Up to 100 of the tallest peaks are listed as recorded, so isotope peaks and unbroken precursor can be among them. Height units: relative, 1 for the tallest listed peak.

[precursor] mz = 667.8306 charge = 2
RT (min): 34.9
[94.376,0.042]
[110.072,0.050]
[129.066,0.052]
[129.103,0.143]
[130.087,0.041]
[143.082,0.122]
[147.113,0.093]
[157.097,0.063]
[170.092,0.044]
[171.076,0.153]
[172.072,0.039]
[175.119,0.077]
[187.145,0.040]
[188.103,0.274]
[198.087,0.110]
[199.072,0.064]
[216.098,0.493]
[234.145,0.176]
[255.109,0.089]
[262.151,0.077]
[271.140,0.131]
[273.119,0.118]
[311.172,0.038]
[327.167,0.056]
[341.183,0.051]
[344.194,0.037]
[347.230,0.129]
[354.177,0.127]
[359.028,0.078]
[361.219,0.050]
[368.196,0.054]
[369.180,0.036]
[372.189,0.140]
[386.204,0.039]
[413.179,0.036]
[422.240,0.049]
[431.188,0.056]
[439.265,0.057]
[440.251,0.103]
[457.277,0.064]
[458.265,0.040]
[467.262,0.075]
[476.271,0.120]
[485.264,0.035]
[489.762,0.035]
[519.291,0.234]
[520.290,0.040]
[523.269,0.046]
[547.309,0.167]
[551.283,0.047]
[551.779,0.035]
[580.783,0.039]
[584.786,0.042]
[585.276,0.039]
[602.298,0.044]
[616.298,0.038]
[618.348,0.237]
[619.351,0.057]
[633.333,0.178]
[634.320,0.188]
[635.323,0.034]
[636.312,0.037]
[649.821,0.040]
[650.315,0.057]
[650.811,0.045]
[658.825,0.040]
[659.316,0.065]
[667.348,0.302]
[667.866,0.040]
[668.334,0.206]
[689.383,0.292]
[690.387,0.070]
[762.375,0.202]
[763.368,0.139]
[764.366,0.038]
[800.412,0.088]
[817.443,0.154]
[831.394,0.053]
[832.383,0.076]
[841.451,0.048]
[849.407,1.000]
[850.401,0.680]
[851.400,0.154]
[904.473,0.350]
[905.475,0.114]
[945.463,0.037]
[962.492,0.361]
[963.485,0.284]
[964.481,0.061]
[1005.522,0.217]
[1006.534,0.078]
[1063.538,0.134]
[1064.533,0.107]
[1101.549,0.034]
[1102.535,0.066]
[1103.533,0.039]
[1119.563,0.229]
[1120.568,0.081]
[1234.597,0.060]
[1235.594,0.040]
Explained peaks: y1 +K 147.113, y2 +S 234.145, y3 +L 347.230, y4 +E 476.271, y5 +A 547.309, y6 +A 618.348, y7 +A 689.383, y8 +Q 817.443, y9 +S 904.473, y10 +T 1005.522, y11 +N 1119.563, b2 +NT 216.098, b4 +NT 431.188, y1-H2O 129.103, y1-NH3 130.087, y4-H2O 458.265, y8-NH3 800.412, y11-H2O 1101.549, y11-NH3 1102.535, y11-H2O 2+ 551.283, y12-NH3 2+ 602.298, b2-H2O 198.087, b2-NH3 199.072, b4-H2O 413.179, a2 188.103, precursor-H2O 2+ 658.825, precursor-NH3 2+ 659.316, y6 isotope 619.351, y7 isotope 690.387, y9 isotope 905.475, y10 isotope 1006.534, y11-NH3 isotope 1103.533, y11 isotope 1120.568
Top hit: NTNTSQAAAELSK
How sure: 99%
Other possibilities: none
PTMs: none; Molecular formula: C53H91N17O23; Theoretical neutral mass: 1333.6474 Da; Intensity explained: 37%; Protein: Xylulokinase (PBR_2548, D8DYQ3); Protein positions: 114-126; Taxon: Segatella baroniae; Precursor neutral mass: 1333.647 Da
Another precursor seems to contribute: VGNTLSENGTVSR/2 at m/z 667.34, with b2 157.097, y1 175.119, y2 262.151, b3 271.140, y3 361.219, b4 372.189, y5 519.291, y6 633.333, y7 762.375, y8 849.407, y9 962.492, y10 1063.538, y12 1234.597

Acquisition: The sample analysed here came from Segatella baroniae B14. Conditions of this sample: strain: B14; material: cells; medium: M2-B. Protease used: trypsin. The spectra come from Q Exactive HF, and fragmentation was by HCD.